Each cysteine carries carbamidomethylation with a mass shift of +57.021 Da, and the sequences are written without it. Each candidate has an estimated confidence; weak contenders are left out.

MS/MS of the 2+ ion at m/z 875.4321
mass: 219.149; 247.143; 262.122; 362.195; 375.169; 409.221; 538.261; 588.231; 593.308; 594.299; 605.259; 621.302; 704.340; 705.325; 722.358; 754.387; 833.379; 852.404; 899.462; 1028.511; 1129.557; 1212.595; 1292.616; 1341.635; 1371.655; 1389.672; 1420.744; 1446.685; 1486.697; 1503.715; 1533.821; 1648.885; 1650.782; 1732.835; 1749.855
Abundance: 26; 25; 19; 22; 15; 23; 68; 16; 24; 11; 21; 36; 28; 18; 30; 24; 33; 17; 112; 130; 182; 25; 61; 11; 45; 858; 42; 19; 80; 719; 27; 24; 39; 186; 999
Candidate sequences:
* VFNPYTEFK[hydroxyisobutyryl]EFSR: 90%
Mods: hydroxyisobutyrylation on K9 | Monoisotopic mass: 1748.8410 Da | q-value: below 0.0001
Annotation: 1749.855 prec | 1389.672 y10 | 1503.715 y11 | 1129.557 y8 | 1028.511 y7 | 899.462 y6 | 1486.697 y11-NH3 | 538.261 y4 | 1292.616 y9 | 1371.655 y10-H2O | 1650.782 y12 | 621.302 b5 | 833.379 b7-H2O | 722.358 b6 | 704.340 b6-H2O | 219.149 a2 | 247.143 b2 | 1212.595 b9 | 593.308 a5 | 409.221 y3 | 705.325 b6-NH3 | 375.169 internal-NPY | 1341.635 b10

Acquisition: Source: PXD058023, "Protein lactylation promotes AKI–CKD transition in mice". Source species: Mus musculus. Conditions of this sample: material: kidney. The digestion used trypsin. These spectra were measured on timsTOF Pro. Fragment peaks have been charge-reduced to 1+ wherever their charge could be determined.